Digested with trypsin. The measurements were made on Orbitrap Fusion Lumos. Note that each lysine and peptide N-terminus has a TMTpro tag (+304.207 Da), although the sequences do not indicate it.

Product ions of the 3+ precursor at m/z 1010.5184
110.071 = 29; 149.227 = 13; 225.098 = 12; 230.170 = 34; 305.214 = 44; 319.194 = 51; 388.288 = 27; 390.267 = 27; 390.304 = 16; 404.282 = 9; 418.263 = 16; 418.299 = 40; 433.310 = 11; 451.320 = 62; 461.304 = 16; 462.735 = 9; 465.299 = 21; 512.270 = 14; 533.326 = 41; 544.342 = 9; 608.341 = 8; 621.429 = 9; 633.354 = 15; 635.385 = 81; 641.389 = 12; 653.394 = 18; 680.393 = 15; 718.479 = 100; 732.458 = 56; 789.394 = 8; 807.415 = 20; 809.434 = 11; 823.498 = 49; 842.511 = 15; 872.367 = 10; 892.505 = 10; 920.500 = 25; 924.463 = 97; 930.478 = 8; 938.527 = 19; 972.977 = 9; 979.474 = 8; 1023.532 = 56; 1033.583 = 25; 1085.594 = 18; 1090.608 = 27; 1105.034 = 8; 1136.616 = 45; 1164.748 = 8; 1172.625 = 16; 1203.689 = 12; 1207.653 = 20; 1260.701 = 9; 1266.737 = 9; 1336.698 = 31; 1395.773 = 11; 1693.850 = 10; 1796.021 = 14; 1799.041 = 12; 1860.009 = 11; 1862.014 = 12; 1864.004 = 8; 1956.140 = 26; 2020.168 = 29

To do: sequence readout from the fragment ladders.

Precursor neutral mass is 3028.533 Da (m/z 1010.5184, charge state 3+).

y ions in order from the C-terminus, measured from water plus a proton (19.018):
y1 451.320: +432.302 = K(+304.21)
y ion 653.394: +202.074 = possibly A + M, or C + V, or D + S (order not shown)
y ion 823.498: +170.104 = possibly A + V, or G + L/I (order not shown)
y ion 938.527: +115.029 = D
y ion 1085.594: +147.067 = F
y ion 1172.625: +87.031 = S
y ion 1693.850: +521.225 = an unread stretch
From the last y ion up to MH+: 1335.69 = an unread stretch

b ladder, read from the N-terminal end, beginning with a proton (1.007):
b1 418.299: +417.292 = L/I with the terminal +304.21
b2 533.326: +115.027 = D
b3 680.393: +147.067 = F
b4 809.434: +129.041 = E
b5 924.463: +115.029 = D
b6 1023.532: +99.069 = V
b7 1136.616: +113.084 = L/I
b8 1207.653: +71.037 = A
b9 1336.698: +129.045 = E

Partial sequence: LDFEDVLAE(521.225 Da)SFD(170.104 Da)(202.074 Da)K. Any L could be I.

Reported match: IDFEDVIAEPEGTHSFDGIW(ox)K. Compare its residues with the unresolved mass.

521.225 = PEGTH (calculated 521.223)
170.104 = GI (calculated 170.106)
202.074 = W(ox) (calculated 202.074)
Peptide mass: 3028.532 Da (calculated).

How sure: 90%
Assigned peaks: imm H 110.07, int. HS 225.10, tag ion 305.21, a1 390.30, b1 418.30, y1-18 433.31, y1 451.32, b2 533.33, y2-18 635.39, y2 653.39, b3 680.39, b4 809.43, y4 823.50, b5 924.46, y5 938.53, b15(2+) 972.98, b6 1023.53, y6 1085.59, b7 1136.62, y7 1172.63, b8 1207.65, b9 1336.70, y12 1693.85